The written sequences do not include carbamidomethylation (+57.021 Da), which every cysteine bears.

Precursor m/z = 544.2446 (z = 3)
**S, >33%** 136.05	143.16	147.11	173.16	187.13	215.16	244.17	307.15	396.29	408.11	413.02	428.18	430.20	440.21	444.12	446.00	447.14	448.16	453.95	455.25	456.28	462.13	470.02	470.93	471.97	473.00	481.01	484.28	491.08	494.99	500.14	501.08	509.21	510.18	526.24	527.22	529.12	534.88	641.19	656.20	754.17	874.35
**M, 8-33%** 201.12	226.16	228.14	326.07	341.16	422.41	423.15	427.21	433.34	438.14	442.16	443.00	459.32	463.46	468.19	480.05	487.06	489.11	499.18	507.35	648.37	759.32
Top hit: INDKCENTFTTCK
Certainty: 99%
Alternative assignments: none close
Modifications: only the fixed ones; Bond coverage: 8 of 12; Neutral mass: 1629.712 Da; Order taken from the database: D3-N7
Explained peaks: y1 = 147.11, b2 = 228.14, y2 = 307.15, b3-NH3 = 326.07, y3 = 408.11, y7-H2O++ = 427.21, b7++ = 438.14, y4 = 509.21, y4 13C = 510.18, y5 = 656.20, y12++ = 759.32, b7 = 874.35

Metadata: Species of origin: Plasmodium berghei anka. Conditions of this sample: strain: ANKA; extract: anti-HA co-immunoprecipitation. Low-resolution MS/MS; allow 0.5 m/z on fragment masses.